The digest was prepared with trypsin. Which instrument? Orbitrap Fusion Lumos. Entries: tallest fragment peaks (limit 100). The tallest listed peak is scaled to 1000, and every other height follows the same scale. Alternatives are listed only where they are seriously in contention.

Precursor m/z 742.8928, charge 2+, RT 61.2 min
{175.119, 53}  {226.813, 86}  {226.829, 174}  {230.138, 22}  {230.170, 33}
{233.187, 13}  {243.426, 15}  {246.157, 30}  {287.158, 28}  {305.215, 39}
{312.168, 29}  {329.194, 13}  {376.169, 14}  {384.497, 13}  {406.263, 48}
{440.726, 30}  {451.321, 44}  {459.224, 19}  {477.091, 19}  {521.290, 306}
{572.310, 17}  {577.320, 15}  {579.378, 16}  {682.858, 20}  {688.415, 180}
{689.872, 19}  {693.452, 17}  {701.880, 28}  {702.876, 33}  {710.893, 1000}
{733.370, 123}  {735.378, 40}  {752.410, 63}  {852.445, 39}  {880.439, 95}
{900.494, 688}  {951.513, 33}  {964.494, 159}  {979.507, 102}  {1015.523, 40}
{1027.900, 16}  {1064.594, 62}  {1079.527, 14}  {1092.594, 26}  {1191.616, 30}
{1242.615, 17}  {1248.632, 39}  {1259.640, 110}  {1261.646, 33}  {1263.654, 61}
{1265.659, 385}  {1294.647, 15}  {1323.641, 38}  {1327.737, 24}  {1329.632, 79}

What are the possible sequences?
[TMTpro]-TDPDFVIM[Oxidation]AR
Match probability: 99%

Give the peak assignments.
710.89 p-CH4SO(2+); 900.49 y8-CH4SO; 521.29 b2; 688.42 y6-CH4SO; 964.49 y8; 733.37 b4; 979.51 b6; 880.44 b5; 752.41 y6; 1064.59 a7; 175.12 y1; 406.26 b1; 1015.52 y9-CH4SO; 852.45 a5; 305.22 tag ion; 951.51 a6; 246.16 y2; 1092.59 b7; 459.22 internal PDFV; 572.31 internal PDFVI; 1079.53 y9; 376.17 y3-NH3; 329.19 y3-CH4SO